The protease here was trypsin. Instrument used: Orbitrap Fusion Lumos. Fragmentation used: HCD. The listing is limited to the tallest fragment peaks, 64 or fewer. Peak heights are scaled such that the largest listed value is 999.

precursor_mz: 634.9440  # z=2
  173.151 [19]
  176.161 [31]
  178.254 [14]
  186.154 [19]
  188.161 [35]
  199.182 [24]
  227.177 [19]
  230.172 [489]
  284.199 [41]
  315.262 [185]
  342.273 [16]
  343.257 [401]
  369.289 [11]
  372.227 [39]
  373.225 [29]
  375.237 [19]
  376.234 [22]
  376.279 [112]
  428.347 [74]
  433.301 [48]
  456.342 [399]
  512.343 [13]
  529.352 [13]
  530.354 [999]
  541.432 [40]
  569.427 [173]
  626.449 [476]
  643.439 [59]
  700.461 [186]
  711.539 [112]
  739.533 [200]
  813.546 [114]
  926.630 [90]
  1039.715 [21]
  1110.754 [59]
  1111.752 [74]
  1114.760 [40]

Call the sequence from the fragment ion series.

Neutral mass 1267.873 Da (precursor m/z 634.9440, 2+).

y-ion ladder, read starting at the C-terminus, from H2O plus a proton (19.018):
y1 376.279: +357.261 = K(+229.16)
y2 433.301: +57.022 = G
y3 530.354: +97.053 = P
y4 643.439: +113.085 = L/I
y5 700.461: +57.022 = G
y6 813.546: +113.085 = L/I
y7 926.630: +113.084 = L/I
From the last y ion to the whole peptide (MH+): 342.25 = L/I with the terminal +229.16

We read the b series from the N-terminus, starting from a proton (1.007):
b1 343.257: +342.250 = L/I with the terminal +229.16
b2 456.342: +113.085 = L/I
b3 569.427: +113.085 = L/I
b4 626.449: +57.022 = G
b5 739.533: +113.084 = L/I
The last b ion falls 511.34 short of MH+ minus water, which corresponds to a stretch that the mass alone does not identify

The peptide in the match is [TMT6plex]-LLIGIPGK[TMT6plex], at 1267.863 Da by calculation. The steps do not tell L from I, so the letters chosen there are not shown by the ladders.

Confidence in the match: very strong, 99%
Fragment matches:
376.28 → y1
433.30 → y2
530.35 → y3
643.44 → y4
700.46 → y5
813.55 → y6
926.63 → y7
343.26 → b1
456.34 → b2
569.43 → b3
626.45 → b4
739.53 → b5
512.34 → y3-18
315.26 → a1
428.35 → a2
541.43 → a3
711.54 → a5
199.18 → int. LI-28
227.18 → int. LI
284.20 → int. LIG
230.17 → whole tag